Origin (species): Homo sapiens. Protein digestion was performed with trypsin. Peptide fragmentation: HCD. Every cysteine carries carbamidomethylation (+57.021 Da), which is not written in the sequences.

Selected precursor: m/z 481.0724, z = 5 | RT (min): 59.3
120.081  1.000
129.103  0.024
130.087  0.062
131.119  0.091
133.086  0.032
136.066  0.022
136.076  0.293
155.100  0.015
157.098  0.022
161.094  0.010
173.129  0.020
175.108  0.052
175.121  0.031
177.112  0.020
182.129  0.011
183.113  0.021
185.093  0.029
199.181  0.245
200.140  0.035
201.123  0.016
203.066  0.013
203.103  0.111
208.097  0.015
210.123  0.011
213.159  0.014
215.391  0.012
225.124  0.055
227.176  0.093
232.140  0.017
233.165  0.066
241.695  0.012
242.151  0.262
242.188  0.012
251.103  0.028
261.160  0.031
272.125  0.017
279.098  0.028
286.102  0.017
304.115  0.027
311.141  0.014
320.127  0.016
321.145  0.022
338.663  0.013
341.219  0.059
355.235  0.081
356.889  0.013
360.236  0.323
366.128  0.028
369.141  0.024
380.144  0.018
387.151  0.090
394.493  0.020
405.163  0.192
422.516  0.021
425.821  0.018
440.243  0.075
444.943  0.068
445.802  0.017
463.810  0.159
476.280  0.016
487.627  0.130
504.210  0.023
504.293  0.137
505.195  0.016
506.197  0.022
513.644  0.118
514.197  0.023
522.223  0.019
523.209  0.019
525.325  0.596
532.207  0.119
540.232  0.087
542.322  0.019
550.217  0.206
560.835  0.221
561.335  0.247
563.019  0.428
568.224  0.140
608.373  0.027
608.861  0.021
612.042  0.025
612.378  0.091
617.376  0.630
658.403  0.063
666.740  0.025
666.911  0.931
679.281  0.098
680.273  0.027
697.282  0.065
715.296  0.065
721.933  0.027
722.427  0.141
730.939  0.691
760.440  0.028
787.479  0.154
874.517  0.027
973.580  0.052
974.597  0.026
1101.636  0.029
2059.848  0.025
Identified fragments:
| m/z | ion |
|---|---|
| 120.081 | imm F |
| 136.076 | imm Y |
| 175.108 | a2 |
| 175.121 | y1 |
| 185.093 | b2-H2O |
| 199.181 | internal LL-CO |
| 203.066 | internal SD |
| 203.103 | b2 |
| 213.159 | internal VL |
| 227.176 | internal LL |
| 232.140 | y2 |
| 233.165 | internal FL-CO |
| 242.151 | internal LQ |
| 242.188 | internal LK |
| 251.103 | internal DY-CO |
| 261.160 | internal FL |
| 272.125 | b3-H2O |
| 279.098 | internal DY |
| 286.102 | internal TSD-H2O |
| 304.115 | internal TSD |
| 311.141 | internal YF |
| 341.219 | internal LQV |
| 355.235 | internal LLQ |
| 360.236 | y3 |
| 366.128 | internal SDY |
| 387.151 | b4-H2O |
| 405.163 | b4 |
| 440.243 | y7++ |
| 444.943 | y11+++ |
| 487.627 | y12+++ |
| 504.293 | y8++ |
| 525.325 | y13+++ |
| 540.232 | a5 |
| 550.217 | b5-H2O |
| 560.835 | y9++ |
| 561.335 | y9++ iso1 |
| 563.019 | y14+++ |
| 568.224 | b5 |
| 608.373 | y10-H2O++ |
| 608.861 | y10-NH3++ |
| 612.042 | y15+++ |
| 617.376 | y10++ |
| 658.403 | y11-NH3++ |
| 666.911 | y11++ |
| 697.282 | b6-H2O |
| 715.296 | b6 |
| 721.933 | y12-H2O++ |
| 722.427 | y12-NH3++ |
| 730.939 | y12++ |
| 787.479 | y13++ |
Potential peptides: {"TTSDYFLLQVLLKFRTDKGR": "high"}
Mods: none | Chemical formula: C110H177N29O31 | Theoretical neutral mass: 2400.3165 Da | Precursor error: +3.8 ppm | Share of listed intensity explained: 83% | Bond coverage: 14 of 19 | Source protein: SUMO-activating enzyme subunit 1 (SAE1, Q9UBE0) | Residues: 236-255 | Neutral mass: 2400.326 Da | Order not fixed by the main ion series: S3-D4, F14-D17